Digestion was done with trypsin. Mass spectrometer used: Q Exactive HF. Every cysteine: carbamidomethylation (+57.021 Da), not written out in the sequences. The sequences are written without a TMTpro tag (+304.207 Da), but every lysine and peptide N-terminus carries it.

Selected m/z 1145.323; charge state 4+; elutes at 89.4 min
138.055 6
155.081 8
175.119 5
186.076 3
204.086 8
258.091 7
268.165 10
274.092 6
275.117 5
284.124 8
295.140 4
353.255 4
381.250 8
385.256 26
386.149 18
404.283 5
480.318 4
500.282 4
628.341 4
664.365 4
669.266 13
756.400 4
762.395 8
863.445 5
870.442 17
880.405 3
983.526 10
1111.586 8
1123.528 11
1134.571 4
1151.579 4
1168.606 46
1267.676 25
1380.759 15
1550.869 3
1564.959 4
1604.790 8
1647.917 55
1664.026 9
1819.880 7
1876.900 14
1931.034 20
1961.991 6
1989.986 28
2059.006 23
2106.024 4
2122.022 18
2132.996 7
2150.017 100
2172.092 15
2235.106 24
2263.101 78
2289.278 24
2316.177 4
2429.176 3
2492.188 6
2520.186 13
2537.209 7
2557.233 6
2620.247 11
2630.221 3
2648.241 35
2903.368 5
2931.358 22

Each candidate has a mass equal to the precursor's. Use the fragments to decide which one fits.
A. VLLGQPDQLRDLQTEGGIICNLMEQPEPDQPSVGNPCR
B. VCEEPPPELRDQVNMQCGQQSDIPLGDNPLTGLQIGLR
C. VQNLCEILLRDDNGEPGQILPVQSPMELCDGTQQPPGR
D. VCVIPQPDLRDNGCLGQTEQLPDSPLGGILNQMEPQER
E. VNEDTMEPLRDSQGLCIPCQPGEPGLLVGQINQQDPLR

E: VNEDTMEPLRDSQGLCIPCQPGEPGLLVGQINQQDPLR. Count of matched b and y ions: 2 for A, 3 for B, 2 for C, 4 for D and 28 for E.

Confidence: 99%
Peak annotations: 2150.017: b16+, 2263.101: b17+, 1647.917: y15+, 1168.606: y10+, 2648.241: b20+, 1989.986: b15+, 385.256: y3+, 1267.676: y11+, 2235.106: a17+, 2931.358: b23+, 1931.034: y18+, 2122.022: a16+, 386.149: int. PCQ, 870.442: y7+, 1380.759: y12+, 1876.900: b14+, 669.266: int. PCQPGE, 2520.186: b19+, 1123.528: b7+, 2620.247: a20+, 983.526: y8+, 268.165: int. PGL, 155.081: int. PG, 1111.586: y9+, 284.124: int. PGE, 762.395: b4+, 1604.790: b11+, 381.250: int. PGLL, 1819.880: b13+, 258.091: int. PC, 2132.996: b16-NH3+, 1961.991: a15+, 2492.188: a19+, 175.119: y1+, 404.283: b1+, 863.445: b5+, 2903.368: a23+, 756.400: y6+, 500.282: y4+, 480.318: int. PGLLV, 1151.579: y10-NH3+, 628.341: y5+, 2316.177: y21+, 1550.869: y14+, 2630.221: b20-H2O+